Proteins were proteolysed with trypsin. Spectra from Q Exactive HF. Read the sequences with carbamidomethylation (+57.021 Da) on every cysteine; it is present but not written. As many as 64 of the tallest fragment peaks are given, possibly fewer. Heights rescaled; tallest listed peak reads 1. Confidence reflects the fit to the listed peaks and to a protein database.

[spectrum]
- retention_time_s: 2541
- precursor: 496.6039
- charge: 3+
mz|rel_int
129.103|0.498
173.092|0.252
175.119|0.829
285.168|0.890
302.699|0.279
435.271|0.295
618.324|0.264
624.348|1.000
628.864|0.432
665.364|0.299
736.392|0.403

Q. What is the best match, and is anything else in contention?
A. RGAPLEQATEIFR (confident, 99%)

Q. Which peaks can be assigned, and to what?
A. 173.092 -> internal AT, 175.119 -> y1, 285.168 -> b3, 435.271 -> y3, 624.348 -> b6, 665.364 -> y5

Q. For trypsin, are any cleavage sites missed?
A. 1 missed: after R1.